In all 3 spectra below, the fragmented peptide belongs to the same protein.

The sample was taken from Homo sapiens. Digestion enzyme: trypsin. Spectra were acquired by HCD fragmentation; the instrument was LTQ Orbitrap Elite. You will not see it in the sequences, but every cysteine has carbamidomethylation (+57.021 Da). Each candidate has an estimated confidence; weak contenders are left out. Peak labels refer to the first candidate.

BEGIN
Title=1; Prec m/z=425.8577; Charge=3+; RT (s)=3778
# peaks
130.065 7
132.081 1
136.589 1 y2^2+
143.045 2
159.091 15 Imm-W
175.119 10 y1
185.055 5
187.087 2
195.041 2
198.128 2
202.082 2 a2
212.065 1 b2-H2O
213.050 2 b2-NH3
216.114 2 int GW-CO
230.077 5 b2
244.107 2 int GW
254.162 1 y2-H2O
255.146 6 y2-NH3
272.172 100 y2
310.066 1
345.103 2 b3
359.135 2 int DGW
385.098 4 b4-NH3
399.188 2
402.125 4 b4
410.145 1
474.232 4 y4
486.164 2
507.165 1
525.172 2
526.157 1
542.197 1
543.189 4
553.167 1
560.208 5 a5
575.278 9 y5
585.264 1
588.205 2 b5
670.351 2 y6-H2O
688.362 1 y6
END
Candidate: DNDGWLTSDPR
Chance of being right: 99%

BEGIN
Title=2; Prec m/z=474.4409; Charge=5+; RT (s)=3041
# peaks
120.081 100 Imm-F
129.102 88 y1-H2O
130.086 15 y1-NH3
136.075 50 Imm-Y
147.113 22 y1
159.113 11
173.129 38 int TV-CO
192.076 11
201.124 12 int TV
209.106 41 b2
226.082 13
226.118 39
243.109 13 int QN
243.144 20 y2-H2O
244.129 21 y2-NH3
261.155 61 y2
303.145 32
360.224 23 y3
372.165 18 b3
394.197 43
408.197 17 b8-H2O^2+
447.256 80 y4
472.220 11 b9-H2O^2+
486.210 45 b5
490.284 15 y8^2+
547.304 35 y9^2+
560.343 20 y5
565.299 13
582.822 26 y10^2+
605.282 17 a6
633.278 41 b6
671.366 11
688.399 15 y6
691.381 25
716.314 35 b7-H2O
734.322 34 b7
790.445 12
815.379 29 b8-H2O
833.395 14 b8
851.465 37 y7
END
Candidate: AHYGGFTVQNEANKYQISVNK
Chance of being right: 99%

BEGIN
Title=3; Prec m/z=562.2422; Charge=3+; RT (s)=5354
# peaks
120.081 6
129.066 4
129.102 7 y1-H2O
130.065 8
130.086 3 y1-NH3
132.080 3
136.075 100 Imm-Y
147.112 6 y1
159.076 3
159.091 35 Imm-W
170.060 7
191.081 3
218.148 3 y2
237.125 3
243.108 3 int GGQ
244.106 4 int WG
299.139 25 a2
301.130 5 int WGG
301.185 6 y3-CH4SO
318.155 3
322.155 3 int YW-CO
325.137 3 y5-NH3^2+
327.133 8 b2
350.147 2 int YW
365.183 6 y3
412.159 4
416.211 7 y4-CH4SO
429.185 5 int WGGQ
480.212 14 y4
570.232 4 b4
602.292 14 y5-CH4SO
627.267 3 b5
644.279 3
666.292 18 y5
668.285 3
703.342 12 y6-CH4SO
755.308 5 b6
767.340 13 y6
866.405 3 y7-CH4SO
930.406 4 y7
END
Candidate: YYWGGQYTWDM[+15.9949]AK
Chance of being right: 99%

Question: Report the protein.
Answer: Fibrinogen beta chain (FGB, P02675).

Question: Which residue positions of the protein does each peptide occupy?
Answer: AHYGGFTVQNEANKYQISVNK (354-374), DNDGWLTSDPR (411-421), YYWGGQYTWDMAK (446-458).

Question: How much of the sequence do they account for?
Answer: 9% coverage, from 45 of 491 residues.